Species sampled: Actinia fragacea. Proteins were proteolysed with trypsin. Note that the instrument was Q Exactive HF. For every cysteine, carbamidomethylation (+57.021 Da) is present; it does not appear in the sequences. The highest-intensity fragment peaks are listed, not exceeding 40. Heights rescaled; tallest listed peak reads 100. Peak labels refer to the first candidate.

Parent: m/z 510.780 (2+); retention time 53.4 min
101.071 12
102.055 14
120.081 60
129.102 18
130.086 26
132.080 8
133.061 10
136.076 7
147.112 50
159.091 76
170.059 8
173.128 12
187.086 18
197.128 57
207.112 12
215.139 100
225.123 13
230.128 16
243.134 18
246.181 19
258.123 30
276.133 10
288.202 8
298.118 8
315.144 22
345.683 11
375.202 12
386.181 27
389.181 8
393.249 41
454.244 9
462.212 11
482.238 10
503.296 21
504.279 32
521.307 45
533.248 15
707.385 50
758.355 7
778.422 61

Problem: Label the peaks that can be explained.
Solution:
ion	m/z
y1	147.112
y2	246.181
y3	393.249
y4	521.307
y5	707.385
y6	778.422
b2	243.134
y1-H2O	129.102
y1-NH3	130.086
y4-H2O	503.296
y4-NH3	504.279
y5-NH3++	345.683
b2-H2O	225.123
b4-H2O	482.238
b6-NH3	758.355
a1	102.055
a2	215.139
internal-AW-CO	230.128
internal-AW	258.123
internal-QF	276.133
internal-WQ	315.144
internal-QFV	375.202
internal-AWQ	386.181
internal-WQF	462.212
internal-AWQF	533.248
immonium Q	101.071
immonium F	120.081
immonium W	159.091

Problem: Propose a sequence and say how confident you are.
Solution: ELAWQFVK
Reliability: very high, 99%
Could also be: nothing close

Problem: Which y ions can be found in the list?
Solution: y1, y2, y3, y4, y5 and y6.

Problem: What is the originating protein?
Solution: Aminopeptidase (LOC116307796, A0A6P8J852, Actinia tenebrosa), residues 821 to 828.

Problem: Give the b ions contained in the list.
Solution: b2.

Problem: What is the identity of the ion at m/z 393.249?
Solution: m/z 393.249 corresponds to y3, i.e. the last 3 residues (FVK), charge 1+.